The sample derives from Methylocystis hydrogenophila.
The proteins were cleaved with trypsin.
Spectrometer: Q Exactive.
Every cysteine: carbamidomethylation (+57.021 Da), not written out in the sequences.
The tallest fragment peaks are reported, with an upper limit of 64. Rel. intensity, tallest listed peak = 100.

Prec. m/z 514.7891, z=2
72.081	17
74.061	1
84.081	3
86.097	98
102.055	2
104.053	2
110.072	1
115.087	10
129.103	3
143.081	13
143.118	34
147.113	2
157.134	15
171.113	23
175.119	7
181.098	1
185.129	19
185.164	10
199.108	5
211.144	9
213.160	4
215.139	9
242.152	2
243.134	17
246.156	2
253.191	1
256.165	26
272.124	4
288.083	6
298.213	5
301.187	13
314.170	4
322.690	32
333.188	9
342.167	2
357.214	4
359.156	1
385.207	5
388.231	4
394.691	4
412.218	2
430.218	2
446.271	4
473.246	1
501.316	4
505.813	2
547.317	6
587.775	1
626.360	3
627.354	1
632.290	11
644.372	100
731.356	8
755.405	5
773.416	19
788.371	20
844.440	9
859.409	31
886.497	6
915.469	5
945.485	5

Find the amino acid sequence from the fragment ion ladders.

The precursor at m/z 514.7891, charge 2+, has a neutral mass of 1027.564 Da.

y ladder, starting at 19.018 for water plus a proton, read from the C-terminus:
y1 175.119: +156.101 = R
y2 246.156: +71.037 = A
y3 333.188: +87.032 = S
y4 446.271: +113.083 = L/I
y5 547.317: +101.046 = T
y6 644.372: +97.055 = P
y7 773.416: +129.044 = E
y8 886.497: +113.081 = L/I
Delta mass, final y ion to intact peptide (MH+): 142.07 = perhaps A + A

b ladder from the N-terminus, baseline proton = 1.007:
b2 143.081: +142.074 = perhaps A + A
b3 256.165: +113.084 = L/I
b4 385.207: +129.042 = E

So far the sequence reads <gap 142.074>LEPTLSAR, with masses in place of the unread parts. L is written for L/I.

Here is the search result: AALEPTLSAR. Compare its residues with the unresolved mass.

AA accounts for the 142.074 gap (calc. 142.074).
Total: 1027.566 Da calculated, 1027.564 Da from the precursor.

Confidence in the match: 0.99
Matched peaks: 175.119 = y1, 246.156 = y2, 333.188 = y3, 446.271 = y4, 547.317 = y5, 644.372 = y6, 322.690 = y6^2, 773.416 = y7, 886.497 = y8, 143.081 = b2, 256.165 = b3, 385.207 = b4, 626.360 = y6-H2O, 755.405 = y7-H2O, 115.087 = a2, 357.214 = a4, 157.134 = int AL-CO, 171.113 = int PT-CO, 181.098 = int PT-H2O, 185.129 = int AL, 199.108 = int PT, 215.139 = int TL, 243.134 = int LE, 314.170 = int ALE, 74.061 = immonium T, 86.097 = immonium L/I, 102.055 = immonium E